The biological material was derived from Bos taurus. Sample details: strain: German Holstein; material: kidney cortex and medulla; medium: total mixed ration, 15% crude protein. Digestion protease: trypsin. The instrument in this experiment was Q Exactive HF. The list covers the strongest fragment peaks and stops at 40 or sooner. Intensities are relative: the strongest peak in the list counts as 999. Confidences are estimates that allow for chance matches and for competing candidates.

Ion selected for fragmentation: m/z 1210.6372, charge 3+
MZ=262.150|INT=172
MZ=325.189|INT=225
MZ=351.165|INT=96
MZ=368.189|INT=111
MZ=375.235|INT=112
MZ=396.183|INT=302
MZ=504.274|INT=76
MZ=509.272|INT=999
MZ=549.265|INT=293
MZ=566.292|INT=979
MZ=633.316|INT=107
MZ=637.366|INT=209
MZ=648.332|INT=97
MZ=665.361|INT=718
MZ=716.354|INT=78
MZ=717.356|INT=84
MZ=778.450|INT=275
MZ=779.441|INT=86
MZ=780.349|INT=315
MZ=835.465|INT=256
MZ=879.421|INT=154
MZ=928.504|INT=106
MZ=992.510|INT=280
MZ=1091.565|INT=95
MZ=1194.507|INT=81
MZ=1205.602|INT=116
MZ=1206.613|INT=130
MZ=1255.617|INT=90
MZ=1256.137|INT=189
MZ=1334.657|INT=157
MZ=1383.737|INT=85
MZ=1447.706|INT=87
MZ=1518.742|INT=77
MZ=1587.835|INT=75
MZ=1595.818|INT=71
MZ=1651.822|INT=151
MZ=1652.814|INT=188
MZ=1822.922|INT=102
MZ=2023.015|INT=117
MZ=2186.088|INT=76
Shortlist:
* [-17.0265]-QLGNLGVLGITAPVQYGGSGLGFLENVLVM[+15.9949]EEISR, 0.99
PTMs: cyclisation to pyroglutamate on the N-terminus and oxidation on M30
Formula: C162H261N41O51S
Theoretical neutral mass: 3628.8811 Da
Precursor mass error: +2.4 ppm
Matched intensity: 89%
Cleavages seen: 20 of 34
Protein match: Isovaleryl-CoA dehydrogenase, mitochondrial (IVD, Q3SZI8)
Taxon: Bos taurus
Measured neutral mass: 3628.890 Da
Stretches of unproven order: Q1-N4, I10-A12, P13-Q15, G17-L21, G22-L24, S34-R35
Assignments: 509.272 = b5 | 566.292 = b6 | 665.361 = b7 | 780.349 = y6 | 396.183 = b4 | 549.265 = b6-NH3 | 992.510 = y8 | 778.450 = b8 | 835.465 = b9 | 325.189 = int(PVQ) | 637.366 = a7 | 1652.814 = y14 isotope | 262.150 = y2 | 1334.657 = y11 | 879.421 = y7 | 1651.822 = y14 | 1206.613 = y10 isotope | 2023.015 = y19 | 1205.602 = y10 | 375.235 = y3 | 368.189 = a4 | 633.316 = y5 | 928.504 = y8-CH4SO | 648.332 = b7-NH3 | 1091.565 = y9 | 1255.617 = y23 2+ | 1383.737 = y12-CH4SO | 716.354 = y6-CH4SO | 504.274 = y4 | 2186.088 = y20 | 1587.835 = y14-CH4SO